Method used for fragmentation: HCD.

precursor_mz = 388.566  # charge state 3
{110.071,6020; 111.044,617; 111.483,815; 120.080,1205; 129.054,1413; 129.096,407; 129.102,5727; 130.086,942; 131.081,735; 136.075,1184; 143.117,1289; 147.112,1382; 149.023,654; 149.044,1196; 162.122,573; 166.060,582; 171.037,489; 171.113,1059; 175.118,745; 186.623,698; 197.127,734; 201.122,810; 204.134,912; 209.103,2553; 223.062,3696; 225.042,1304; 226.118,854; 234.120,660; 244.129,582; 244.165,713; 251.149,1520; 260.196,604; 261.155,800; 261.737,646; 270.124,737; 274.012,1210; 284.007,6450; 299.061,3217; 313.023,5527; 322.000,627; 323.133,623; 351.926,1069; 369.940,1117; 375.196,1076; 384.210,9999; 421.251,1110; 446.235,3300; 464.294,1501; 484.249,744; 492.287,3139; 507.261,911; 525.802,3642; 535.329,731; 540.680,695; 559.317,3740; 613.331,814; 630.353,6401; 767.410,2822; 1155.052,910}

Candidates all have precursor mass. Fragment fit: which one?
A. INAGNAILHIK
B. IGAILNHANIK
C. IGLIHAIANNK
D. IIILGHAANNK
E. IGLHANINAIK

C. b and y ions matched in the spectrum: 3 for A, 4 for B, 11 for C, 6 for D and 6 for E.

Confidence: high
Fragment annotation: Imm-H (110.07), y1-H2O (129.10), y1-NH3 (130.09), y2^2+ (131.08), a2 (143.12), y1 (147.11), b2 (171.11), int. HA (209.10), y2-NH3 (244.13), int. IH (251.15), y2 (261.16), y3 (375.20), y7^2+ (384.21), int. GLIH (421.25), y4 (446.24), y10^2+ (525.80), y5 (559.32), y6-NH3 (613.33), y6 (630.35), y7 (767.41)